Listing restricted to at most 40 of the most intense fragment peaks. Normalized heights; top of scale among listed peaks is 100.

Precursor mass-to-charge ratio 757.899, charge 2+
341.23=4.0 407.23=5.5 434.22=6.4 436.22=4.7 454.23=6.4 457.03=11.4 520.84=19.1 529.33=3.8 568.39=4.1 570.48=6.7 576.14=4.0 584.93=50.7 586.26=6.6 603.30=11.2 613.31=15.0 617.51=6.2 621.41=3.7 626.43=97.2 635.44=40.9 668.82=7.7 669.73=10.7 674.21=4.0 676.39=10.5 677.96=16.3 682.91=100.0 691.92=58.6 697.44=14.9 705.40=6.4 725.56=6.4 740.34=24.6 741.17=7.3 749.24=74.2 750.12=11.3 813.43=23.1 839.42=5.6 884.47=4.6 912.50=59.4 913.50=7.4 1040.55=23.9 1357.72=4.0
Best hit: (+304.21)-ENQHVQQTLN
Probability: 99%
Modifications: a TMTpro tag on the N-terminus
Molecular formula: C57[13C]7H104N18[15N]2O22
Matched intensity: 65%
Bond coverage: 8 of 9
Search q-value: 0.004
Observed mass: 1513.783 Da
Residues the ladder does not order: N2-Q3
Peak labels: 603.30 [y5], 839.42 [y7], 434.22 [b1], 676.39 [b3], 813.43 [b4], 912.50 [b5], 457.03 [b5++], 1040.55 [b6], 520.84 [b6++], 584.93 [b7++], 635.44 [b8++], 691.92 [b9++], 586.26 [y5-NH3], 682.91 [b9-H2O++], 884.47 [a5], 749.24 [p-H2O++], 913.50 [b5 iso1]

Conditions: Sample from Homo sapiens. Conditions of this sample: strain: HEK293; material: streptavidin pulldown of cell lysate; extract: biotinylated proteins (BASU proximity labelling, streptavidin enrichment); mixed conditions: ZIKV sfRNA-BoxB or control RNA motif, Zika virus or mock infection. The sample was digested using trypsin. Tandem mass spectra were obtained on Q Exactive HF by means of CID fragmentation. Low-resolution MS/MS; allow 0.5 m/z on fragment masses.